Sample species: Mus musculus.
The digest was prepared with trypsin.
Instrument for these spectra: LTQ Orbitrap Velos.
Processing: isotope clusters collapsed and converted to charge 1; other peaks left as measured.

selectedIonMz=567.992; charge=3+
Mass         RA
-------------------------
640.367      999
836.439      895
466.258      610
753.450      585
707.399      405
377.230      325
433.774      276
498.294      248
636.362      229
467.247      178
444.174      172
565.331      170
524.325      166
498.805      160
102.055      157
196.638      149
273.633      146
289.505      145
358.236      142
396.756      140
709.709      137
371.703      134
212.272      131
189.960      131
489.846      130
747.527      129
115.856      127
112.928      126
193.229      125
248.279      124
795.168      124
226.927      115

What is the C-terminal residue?
Arginine, symbol R.

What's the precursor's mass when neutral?
The m/z less the proton mass (1.00728), all multiplied by 3, is 1700.954 Da.

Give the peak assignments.
* 466.26 = y4+
* 565.33 = y5+
* 636.36 = y6+
* 707.40 = y7+
* 836.44 = y8+
* 358.24 = b1+
* 640.37 = b4+
* 753.45 = b5+
* 102.06 = imm E

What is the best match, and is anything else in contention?
[TMT6plex]-QPANILEAAVPGHR
Match confidence: high
Close rivals: n/a

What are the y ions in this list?
y4, y5, y6, y7 and y8.

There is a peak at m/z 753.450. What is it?
m/z 753.450 is identified as b5+, representing the first 5 residues (QPANI), charge 1+.